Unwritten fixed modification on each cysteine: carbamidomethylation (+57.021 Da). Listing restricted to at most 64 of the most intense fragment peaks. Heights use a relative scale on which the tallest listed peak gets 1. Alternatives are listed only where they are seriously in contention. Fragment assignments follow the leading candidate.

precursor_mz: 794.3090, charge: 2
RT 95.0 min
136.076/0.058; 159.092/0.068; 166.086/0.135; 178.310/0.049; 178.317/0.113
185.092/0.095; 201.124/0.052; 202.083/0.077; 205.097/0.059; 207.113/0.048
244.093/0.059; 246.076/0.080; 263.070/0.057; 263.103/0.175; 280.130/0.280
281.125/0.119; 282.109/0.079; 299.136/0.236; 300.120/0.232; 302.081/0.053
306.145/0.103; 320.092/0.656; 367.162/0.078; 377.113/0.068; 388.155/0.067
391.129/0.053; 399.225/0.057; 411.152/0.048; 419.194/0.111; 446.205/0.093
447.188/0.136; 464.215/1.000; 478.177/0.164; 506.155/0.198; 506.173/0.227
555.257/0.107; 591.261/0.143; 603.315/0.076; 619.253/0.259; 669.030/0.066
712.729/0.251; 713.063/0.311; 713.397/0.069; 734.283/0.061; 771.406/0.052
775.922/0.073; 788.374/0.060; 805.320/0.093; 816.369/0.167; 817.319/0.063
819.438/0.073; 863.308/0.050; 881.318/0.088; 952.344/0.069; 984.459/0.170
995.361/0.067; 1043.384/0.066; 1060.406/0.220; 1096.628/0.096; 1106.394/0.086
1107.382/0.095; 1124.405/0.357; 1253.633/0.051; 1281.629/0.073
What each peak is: 166.086: y1 +F | 280.130: y2 +N | 367.162: y3 +S | 464.215: y4 +P | 320.092: b3 +DGM[Oxidation] | 506.173: b4 +W | 619.253: b5 +I | 734.283: b6 +D | 881.318: b7 +M[Oxidation] | 995.361: b8 +N | 1124.405: b9 +E | 263.103: y2-NH3 | 446.205: y4-H2O | 447.188: y4-NH3 | 952.344: y8-NH3 | 302.081: b3-H2O | 555.257: b5-CH4SO | 817.319: b7-CH4SO | 863.308: b7-H2O | 1060.406: b9-CH4SO | 1106.394: b9-H2O | 1107.382: b9-NH3 | 478.177: a4 | 591.261: a5 | 185.092: int. PS | 202.083: int. SN | 244.093: int. NE | 263.070: int. DM[Oxidation] | 281.125: int. PSN-H2O | 299.136: int. PSN | 377.113: int. DM[Oxidation]N | 391.129: int. M[Oxidation]NE | 506.155: int. DM[Oxidation]NE | 159.092: Imm-W
Rank 1: DGM[Oxidation]WIDM[Oxidation]NEPSNF
How sure: 99%
Mass error: +1.1 ppm
Intensity explained: 66%
Bond coverage: 10 of 12
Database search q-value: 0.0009
Observed mass: 1586.603 Da
Order not fixed by the main ion series: D1-M3

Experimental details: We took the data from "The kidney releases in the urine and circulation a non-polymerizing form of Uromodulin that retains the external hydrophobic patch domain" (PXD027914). The biological source of the sample is Homo sapiens. Sample conditions: method: Orbitrap Fusion Lumos, chymotrypsin digest, EThcD. Digestion of the proteins employed chymotrypsin. Ions fragmented via HCD.